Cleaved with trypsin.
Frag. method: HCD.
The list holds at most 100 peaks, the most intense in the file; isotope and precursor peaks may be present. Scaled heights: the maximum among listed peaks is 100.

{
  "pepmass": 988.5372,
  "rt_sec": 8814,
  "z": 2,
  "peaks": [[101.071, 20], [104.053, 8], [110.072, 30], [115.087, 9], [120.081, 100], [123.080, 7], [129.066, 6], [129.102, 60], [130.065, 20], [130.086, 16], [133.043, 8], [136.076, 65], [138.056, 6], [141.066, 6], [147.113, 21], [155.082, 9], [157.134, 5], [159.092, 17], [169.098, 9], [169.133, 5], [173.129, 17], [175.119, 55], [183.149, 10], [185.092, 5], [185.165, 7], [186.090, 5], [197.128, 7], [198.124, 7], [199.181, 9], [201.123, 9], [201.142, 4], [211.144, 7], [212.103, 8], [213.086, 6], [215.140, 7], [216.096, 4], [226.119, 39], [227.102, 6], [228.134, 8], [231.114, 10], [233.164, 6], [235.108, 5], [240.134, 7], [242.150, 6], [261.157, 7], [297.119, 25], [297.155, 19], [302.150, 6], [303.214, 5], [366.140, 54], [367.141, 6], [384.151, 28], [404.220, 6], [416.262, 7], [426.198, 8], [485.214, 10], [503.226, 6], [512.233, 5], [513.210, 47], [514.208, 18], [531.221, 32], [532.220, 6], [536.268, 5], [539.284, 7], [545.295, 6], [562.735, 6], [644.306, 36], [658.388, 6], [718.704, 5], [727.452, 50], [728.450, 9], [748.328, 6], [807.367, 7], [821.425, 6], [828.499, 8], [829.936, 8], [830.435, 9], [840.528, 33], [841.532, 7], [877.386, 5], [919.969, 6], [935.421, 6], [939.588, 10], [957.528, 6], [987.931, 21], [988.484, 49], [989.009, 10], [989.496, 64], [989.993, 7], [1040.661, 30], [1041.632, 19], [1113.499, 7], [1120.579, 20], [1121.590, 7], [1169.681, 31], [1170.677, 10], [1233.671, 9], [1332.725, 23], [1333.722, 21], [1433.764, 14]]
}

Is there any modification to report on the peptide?
Yes, the peptide is modified: cyclisation to pyroglutamate on the N-terminus.

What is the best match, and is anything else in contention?
  [Gln->pyro-Glu]-QNASFLYETVLPVVEKR (prob. 90%)

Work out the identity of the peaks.
y1 175.119, y2 303.214, y6 727.452, y7 840.528, y8 939.588, y9 1040.661, y10 1169.681, b3 297.119, b4 384.151, b5 531.221, b6 644.306, b7 807.367, b4-H2O 366.140, b5-H2O 513.210, a5 503.226, int. PV-CO 169.133, int. TV-CO 173.129, int. LP-CO 183.149, int. PV 197.128, int. TV 201.123, int. LP 211.144, int. SF 235.108, immonium Q 101.071, immonium F 120.081, immonium Y 136.076, b4-H2O isotope 367.141, b5 isotope 532.220, y6 isotope 728.450, y7 isotope 841.532, y10 isotope 1170.677
Likely interfering peptide: FTAPQAELYEAVLEIQR (2+), giving y3 416.262, y5 658.388, y7 828.499, y12 1433.764